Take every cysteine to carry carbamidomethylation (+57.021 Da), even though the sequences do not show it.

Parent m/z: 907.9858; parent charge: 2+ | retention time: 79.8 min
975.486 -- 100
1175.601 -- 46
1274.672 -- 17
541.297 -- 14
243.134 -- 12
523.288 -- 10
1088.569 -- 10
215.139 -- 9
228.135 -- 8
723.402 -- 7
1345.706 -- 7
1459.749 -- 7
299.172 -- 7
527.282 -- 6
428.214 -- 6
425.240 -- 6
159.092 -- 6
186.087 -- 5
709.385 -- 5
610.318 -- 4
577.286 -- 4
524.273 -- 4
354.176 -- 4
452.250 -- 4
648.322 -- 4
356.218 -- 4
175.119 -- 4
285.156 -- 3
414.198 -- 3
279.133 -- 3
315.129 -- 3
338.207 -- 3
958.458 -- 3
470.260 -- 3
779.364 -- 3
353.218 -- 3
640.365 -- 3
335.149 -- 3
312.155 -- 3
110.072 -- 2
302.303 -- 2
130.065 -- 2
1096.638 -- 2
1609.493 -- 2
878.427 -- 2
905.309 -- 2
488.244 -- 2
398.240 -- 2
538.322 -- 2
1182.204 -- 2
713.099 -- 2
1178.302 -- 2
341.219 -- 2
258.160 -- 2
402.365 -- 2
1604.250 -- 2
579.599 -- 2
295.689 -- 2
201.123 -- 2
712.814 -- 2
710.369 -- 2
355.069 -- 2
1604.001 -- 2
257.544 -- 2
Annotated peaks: y1 = 175.119; internal-NA = 186.087; internal-SI = 201.123; a2 = 215.139; internal-IN = 228.135; b2 = 243.134; internal-NAV = 285.156; internal-INA = 299.172; y2 = 335.149; b3-H2O = 338.207; internal-IIN = 341.219; b3 = 356.218; internal-INAV = 398.240; b4-H2O = 452.250; b4 = 470.260; y7++ = 488.244; b5-H2O = 523.288; b5-NH3 = 524.273; b5 = 541.297; y3 = 577.286; b6 = 640.365; y4 = 648.322; b7-H2O = 709.385; b7-NH3 = 710.369; y5 = 779.364; y6 = 878.427; y7-NH3 = 958.458; y7 = 975.486; y8 = 1088.569; y9 = 1175.601; y10 = 1274.672; y11 = 1345.706; y12 = 1459.749
Top candidate: EIINAVSIPVMAK[+114.0429]CR
Match confidence: confident
Not ruled out: none close
Calculated monoisotopic mass: 1813.9543 Da | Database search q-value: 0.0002 | Protein's organism: Phaffia rhodozyma | Residues whose order the peaks leave open: E1-I2

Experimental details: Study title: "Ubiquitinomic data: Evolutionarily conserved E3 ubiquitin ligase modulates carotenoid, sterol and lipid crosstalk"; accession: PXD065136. Biological source: Phaffia rhodozyma. Conditions of this sample: strain: CBS 6938; genotype: wild type; material: cells; time: 12 h culture; extract: K-ε-GG ubiquitin remnant peptide enrichment. Protease for the digest: trypsin. Fragmentation: HCD; instrument: Q Exactive HF-X.